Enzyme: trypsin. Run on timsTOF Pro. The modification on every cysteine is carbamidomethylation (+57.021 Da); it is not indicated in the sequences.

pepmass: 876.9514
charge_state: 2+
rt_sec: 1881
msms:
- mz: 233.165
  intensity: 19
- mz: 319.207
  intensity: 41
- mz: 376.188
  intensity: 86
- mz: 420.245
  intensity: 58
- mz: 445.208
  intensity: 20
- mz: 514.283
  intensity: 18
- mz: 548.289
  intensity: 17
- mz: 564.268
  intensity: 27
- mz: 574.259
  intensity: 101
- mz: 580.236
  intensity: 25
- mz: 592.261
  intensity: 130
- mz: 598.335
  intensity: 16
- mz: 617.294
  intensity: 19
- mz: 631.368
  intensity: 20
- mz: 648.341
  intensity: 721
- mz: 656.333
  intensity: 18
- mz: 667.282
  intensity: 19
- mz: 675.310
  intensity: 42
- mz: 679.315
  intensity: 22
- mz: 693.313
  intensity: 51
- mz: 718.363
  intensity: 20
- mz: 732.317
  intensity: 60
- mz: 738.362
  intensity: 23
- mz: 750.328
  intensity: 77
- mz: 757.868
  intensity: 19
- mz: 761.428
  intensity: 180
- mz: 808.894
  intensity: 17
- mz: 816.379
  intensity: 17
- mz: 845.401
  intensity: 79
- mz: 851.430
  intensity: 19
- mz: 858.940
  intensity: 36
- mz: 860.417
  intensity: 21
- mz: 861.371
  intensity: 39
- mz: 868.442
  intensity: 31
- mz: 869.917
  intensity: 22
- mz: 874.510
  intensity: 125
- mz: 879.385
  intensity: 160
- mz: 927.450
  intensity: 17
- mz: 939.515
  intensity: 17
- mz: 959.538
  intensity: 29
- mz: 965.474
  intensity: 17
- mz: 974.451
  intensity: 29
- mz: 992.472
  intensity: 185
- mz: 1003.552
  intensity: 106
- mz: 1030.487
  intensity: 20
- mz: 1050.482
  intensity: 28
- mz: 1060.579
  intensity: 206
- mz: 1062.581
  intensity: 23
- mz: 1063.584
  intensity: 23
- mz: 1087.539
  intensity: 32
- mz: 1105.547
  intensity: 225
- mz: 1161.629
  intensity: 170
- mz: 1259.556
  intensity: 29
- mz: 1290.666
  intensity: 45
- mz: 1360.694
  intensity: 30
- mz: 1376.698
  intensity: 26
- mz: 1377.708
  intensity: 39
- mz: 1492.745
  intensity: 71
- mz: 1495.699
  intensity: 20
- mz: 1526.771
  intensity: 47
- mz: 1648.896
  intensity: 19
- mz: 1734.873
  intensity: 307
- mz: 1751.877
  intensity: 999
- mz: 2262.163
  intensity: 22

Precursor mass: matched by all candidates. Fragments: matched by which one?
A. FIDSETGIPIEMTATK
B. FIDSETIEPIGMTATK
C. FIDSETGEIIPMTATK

C

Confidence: 90%
Ion assignments: 420.245 y4 | 648.341 y6 | 761.428 y7 | 874.510 y8 | 1003.552 y9 | 1060.579 y10 | 1161.629 y11 | 1290.666 y12 | 1377.708 y13 | 1492.745 y14 | 376.188 b3 | 592.261 b5 | 693.313 b6 | 750.328 b7 | 879.385 b8 | 992.472 b9 | 1105.547 b10 | 1360.694 y13-NH3 | 738.362 y14-NH3^2 | 445.208 b4-H2O | 574.259 b5-H2O | 675.310 b6-H2O | 732.317 b7-H2O | 861.371 b8-H2O | 974.451 b9-H2O | 1087.539 b10-H2O | 233.165 a2 | 564.268 a5 | 868.442 precursor-NH3^2